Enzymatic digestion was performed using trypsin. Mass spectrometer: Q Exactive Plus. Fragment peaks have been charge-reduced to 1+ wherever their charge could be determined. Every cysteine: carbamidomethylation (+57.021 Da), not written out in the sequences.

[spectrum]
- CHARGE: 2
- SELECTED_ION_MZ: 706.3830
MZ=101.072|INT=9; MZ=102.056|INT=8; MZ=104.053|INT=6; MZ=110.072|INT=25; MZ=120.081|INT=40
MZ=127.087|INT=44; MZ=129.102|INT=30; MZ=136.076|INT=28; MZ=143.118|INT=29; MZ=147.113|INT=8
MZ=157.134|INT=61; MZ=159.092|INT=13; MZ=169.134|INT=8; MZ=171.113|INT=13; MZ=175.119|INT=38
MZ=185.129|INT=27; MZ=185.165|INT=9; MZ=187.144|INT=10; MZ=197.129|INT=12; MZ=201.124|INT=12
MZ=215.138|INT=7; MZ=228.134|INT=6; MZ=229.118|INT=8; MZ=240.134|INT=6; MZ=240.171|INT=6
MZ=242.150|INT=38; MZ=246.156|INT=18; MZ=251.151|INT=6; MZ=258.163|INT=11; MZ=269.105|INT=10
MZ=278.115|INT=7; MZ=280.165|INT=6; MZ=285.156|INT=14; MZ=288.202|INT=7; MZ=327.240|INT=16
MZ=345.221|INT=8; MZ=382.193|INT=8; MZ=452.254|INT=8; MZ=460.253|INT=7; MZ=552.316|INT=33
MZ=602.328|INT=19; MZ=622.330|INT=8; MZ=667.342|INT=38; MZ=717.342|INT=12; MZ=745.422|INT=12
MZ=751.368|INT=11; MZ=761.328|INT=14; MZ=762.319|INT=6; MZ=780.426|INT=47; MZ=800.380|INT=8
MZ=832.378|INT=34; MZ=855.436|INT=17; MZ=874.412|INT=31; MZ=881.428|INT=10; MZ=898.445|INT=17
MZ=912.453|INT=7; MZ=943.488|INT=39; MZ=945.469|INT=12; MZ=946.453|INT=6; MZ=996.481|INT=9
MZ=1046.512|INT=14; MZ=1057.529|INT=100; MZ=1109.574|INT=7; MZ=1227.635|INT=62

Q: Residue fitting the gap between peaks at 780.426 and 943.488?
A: The gap equals 163.062 and corresponds to tyrosine (Y), which has a residue mass of 163.063.

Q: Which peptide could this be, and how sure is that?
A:
  AIGINYIDTYIR, probability 99%

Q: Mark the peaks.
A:
y8	1057.529
y10	1227.635
a2	157.134
y6	780.426
y7	943.488
b3	242.150
y1	175.119
y5	667.342
y4	552.316
internal IG-CO	143.118
imm Y	136.076
b2	185.129
internal GIN	285.156
internal IG	171.113
internal ID-CO	201.124
b7	745.422
b5-NH3	452.254
internal ID	229.118
y2	288.202
internal NY	278.115
internal IN	228.134